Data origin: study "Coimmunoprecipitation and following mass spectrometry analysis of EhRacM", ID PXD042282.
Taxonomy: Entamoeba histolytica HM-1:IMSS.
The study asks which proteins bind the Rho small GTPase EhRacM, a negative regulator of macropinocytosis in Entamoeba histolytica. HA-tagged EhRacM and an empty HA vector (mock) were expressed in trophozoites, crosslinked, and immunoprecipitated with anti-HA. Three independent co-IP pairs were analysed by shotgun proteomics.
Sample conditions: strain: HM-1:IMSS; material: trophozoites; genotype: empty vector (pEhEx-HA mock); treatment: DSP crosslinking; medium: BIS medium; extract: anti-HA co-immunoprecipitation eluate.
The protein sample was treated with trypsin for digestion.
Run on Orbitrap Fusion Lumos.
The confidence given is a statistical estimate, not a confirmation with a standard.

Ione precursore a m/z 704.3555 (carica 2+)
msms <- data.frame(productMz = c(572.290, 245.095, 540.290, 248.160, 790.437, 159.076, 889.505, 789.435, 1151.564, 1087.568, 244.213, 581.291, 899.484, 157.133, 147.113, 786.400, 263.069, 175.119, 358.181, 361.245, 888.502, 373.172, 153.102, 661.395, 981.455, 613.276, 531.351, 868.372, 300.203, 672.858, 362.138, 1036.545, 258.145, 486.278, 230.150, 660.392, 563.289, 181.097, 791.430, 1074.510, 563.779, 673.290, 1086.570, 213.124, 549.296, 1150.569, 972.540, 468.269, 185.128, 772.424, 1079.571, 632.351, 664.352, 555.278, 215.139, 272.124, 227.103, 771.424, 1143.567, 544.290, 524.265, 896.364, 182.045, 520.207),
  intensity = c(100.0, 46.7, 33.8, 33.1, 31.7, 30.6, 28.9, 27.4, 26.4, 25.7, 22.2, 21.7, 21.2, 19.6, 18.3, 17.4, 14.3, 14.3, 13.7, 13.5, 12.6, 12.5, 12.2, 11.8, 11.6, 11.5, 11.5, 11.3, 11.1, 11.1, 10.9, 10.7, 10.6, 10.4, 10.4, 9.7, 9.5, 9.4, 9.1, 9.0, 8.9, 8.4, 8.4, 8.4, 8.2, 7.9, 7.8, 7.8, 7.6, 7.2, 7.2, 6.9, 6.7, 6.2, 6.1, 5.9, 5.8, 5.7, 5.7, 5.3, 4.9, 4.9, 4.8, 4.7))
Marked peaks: 147.113 [y1] | 159.076 [b2] | 230.150 [a3] | 248.160 [y2] | 258.145 [b3] | 272.124 [int GVD] | 361.245 [y3] | 362.138 [int VDM(ox)] | 373.172 [b4] | 520.207 [b5] | 531.351 [y5] | 555.278 [b6-CH4SO] | 660.392 [y6] | 771.424 [y7-H2O] | 789.435 [y7] | 888.502 [y8] | 1086.570 [y10-CH4SO] | 1150.569 [y10]
Call: TGVDM(ox)VEEGLITK, 0.99
PTMs: oxidation on M5 | Molecular formula: C59H102N14O23S | Calculated mass: 1406.6963 Da | Mass error: +0.1 ppm | Order taken from the database: T1-G2, G9-L10